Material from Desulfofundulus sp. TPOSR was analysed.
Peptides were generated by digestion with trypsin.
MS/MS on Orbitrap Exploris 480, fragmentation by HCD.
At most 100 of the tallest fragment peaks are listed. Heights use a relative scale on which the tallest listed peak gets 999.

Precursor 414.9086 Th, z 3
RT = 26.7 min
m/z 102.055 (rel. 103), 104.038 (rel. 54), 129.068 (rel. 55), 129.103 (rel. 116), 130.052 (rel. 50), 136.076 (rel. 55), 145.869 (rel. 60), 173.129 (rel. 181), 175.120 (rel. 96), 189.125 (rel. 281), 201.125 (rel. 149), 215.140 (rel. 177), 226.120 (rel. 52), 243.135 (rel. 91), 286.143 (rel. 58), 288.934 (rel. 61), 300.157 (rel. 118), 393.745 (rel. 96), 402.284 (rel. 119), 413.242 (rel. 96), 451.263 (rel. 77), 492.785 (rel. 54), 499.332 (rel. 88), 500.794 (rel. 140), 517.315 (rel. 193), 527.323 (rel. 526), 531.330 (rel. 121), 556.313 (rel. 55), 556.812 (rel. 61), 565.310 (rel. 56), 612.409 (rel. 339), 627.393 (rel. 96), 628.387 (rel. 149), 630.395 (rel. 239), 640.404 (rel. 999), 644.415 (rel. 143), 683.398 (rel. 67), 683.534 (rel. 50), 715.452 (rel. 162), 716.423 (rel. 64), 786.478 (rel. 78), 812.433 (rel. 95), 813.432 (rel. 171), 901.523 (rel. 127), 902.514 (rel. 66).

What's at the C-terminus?
That is lysine (K).

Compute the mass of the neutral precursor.
From (m/z − 1.00728) × 3 we get 1241.704 Da.

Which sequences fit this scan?
#1 LEVDAALDRLK (high, 99%)

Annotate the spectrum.
ion	m/z
a2	215.140
y6	715.452
y5	644.415
y9 2+	500.794
y8	901.523
y4	531.330
internal ALD	300.157
y1-H2O	129.103
imm. E	102.055
y5-NH3	627.393
y7 2+	393.745
b2	243.135
y7	786.478
y8 2+	451.263
y10-NH3 2+	556.812
internal VDA	286.143
y10 2+	565.310
y10-H2O 2+	556.313

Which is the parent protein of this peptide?
PurE domain-containing protein (SAMN02745219_01154, A0A1M6E987, Desulfofundulus thermosubterraneus), residues 18 to 28.